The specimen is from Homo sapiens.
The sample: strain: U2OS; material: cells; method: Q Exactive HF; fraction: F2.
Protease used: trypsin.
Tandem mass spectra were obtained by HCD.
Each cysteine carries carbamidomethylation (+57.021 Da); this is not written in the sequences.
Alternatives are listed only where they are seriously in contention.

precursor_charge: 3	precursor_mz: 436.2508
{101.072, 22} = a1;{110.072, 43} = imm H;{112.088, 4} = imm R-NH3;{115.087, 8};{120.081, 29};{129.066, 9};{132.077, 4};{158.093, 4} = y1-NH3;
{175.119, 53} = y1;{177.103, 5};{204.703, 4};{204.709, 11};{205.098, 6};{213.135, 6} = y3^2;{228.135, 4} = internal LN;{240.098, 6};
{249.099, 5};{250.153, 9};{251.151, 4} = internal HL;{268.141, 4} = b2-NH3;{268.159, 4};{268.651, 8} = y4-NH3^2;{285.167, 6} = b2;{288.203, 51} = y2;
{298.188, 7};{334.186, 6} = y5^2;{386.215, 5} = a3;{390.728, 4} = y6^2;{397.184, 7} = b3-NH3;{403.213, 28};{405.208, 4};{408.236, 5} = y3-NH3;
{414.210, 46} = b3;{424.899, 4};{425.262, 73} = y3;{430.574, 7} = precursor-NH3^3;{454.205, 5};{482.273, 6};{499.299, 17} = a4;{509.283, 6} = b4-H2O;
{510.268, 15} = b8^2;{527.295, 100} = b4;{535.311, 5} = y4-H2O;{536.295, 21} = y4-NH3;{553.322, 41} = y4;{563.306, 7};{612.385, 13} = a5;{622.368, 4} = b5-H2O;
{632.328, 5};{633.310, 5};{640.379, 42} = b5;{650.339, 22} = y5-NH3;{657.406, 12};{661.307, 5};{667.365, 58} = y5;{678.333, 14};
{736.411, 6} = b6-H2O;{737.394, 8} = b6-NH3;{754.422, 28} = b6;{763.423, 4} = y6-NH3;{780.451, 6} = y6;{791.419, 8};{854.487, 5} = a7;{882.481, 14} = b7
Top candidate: QREILNQHLR (99%)
Matched intensity: 79%; Cleavages seen: 8 of 9; Protein's organism: Homo sapiens; Precursor neutral mass: 1305.731 Da; Residues the ladder does not order: Q1-R2